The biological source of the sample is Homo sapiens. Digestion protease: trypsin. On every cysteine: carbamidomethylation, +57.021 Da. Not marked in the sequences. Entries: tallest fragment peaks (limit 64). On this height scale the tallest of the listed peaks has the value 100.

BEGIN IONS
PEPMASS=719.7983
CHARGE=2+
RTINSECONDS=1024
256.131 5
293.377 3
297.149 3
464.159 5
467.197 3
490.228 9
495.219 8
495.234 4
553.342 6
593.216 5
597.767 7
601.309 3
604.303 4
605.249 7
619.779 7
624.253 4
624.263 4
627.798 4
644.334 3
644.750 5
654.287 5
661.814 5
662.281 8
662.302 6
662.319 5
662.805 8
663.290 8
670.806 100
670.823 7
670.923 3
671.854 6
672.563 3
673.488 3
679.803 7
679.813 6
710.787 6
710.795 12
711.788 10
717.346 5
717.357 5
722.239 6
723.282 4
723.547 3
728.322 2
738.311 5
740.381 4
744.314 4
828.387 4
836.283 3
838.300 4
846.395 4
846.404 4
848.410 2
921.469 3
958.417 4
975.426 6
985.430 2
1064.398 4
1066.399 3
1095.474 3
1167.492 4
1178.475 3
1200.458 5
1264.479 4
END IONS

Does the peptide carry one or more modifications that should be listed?
Yes. Modification entry: cyclisation to pyroglutamate on the N-terminus and phosphorylation on S4.

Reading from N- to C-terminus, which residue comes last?
It is arginine (R).

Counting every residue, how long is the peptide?
The peptide has 12 residues.

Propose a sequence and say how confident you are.
(pyro)-QKGS(ph)EENLDEAR
Est. probability: 99%

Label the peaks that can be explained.
b4 = 464.159; y4 = 490.228; b5-H3PO4 = 495.219; b6-H3PO4 = 624.263; precursor-H3PO4^2+ = 670.806; precursor-H2O^2+ = 710.787; y6 = 717.357; b6 = 722.239; b7-H3PO4 = 738.311; y7-H2O = 828.387; b7 = 836.283; y7 = 846.395; y8-NH3 = 958.417; y8 = 975.426; b9 = 1064.398; b10-H3PO4 = 1095.474; b11 = 1264.479

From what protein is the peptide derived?
Alpha-adducin (ADD1, P35611), residues 583 to 594.

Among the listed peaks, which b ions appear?
b4, b6, b7, b9 and b11.

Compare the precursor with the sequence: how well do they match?
Using the theoretical m/z of 719.7959, one obtains an error of +3.3 ppm.

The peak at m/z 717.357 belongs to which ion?
The peak at m/z 717.357 is assigned to y6, which represents the last 6 residues (NLDEAR), charge 1+.